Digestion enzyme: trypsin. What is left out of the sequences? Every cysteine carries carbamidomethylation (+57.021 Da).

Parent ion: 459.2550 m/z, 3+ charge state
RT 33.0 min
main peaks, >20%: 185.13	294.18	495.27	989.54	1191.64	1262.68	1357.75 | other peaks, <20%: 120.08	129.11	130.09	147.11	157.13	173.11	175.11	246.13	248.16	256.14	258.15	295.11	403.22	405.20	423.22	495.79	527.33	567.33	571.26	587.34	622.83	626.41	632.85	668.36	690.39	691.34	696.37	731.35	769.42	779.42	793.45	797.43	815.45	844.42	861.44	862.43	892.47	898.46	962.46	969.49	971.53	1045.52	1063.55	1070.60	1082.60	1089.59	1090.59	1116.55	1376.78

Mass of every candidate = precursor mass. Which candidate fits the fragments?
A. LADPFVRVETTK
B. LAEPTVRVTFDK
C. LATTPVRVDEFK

LATTPVRVDEFK, choice C. Ion matches (b and y): 6 for A, 4 for B and 11 for C.

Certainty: 95%
Peaks accounted for: 147.11 y1, 294.18 y2, 423.22 y3, 892.47 y7, 989.54 y8, 495.27 y8 2+, 1090.59 y9, 1191.64 y10, 1262.68 y11, 185.13 b2, 1082.60 b10, 129.11 y1-H2O, 130.09 y1-NH3, 971.53 y8-H2O, 622.83 y11-H2O 2+, 157.13 a2, 567.33 internal PVRVD, 696.37 internal PVRVDE